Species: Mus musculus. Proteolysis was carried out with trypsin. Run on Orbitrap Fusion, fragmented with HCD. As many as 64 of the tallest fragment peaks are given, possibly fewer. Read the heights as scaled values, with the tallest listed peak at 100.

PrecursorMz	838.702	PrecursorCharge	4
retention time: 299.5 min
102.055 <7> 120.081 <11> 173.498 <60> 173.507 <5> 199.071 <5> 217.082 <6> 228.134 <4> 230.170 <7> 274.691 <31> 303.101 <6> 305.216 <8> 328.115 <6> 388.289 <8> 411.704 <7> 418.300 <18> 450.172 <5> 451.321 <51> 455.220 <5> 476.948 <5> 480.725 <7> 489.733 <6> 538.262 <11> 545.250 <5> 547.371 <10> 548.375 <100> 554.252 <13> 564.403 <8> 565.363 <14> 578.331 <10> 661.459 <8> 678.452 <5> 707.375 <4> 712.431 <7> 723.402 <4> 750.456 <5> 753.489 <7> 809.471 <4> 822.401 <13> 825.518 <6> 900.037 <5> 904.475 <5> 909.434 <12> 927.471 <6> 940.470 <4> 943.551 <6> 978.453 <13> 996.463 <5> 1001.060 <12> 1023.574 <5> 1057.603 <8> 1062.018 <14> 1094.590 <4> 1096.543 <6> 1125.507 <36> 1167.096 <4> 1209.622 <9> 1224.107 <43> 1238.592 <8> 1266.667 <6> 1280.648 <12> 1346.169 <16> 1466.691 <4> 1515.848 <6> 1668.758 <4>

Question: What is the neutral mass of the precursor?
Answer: Neutral mass: 3350.779 Da; formula: (m/z − 1.00728) × 4.

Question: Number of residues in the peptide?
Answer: It has 24 residues.

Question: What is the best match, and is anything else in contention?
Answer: [+304.2071]-IC[+57.0215]EDSSELLDSDALNRPLNIMIPK[+304.2071]
Match probability: 99%
Other possibilities: none

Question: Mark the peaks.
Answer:
y1 451.32
y2 548.38
y2²⁺ 274.69
y3 661.46
y10²⁺ 750.46
y13²⁺ 900.04
y14²⁺ 943.55
y15²⁺ 1001.06
y16²⁺ 1057.60
b1 418.30
b2 578.33
b3 707.38
b4 822.40
b5 909.43
b6 996.46
b7 1125.51
b8 1238.59
b10 1466.69
b12 1668.76
b16²⁺ 1062.02
b18²⁺ 1167.10
b19²⁺ 1224.11
b20²⁺ 1280.65
b21²⁺ 1346.17
b6-H2O 978.45
int. SE-H2O 199.07
int. SE 217.08
int. LN 228.13
imm E 102.06
tag ion 305.22

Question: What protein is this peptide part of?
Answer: Transportin-2 (Tnpo2, Q99LG2), residues 153 to 176.

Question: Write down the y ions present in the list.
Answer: y1, y2, y3, y10, y13, y14, y15 and y16.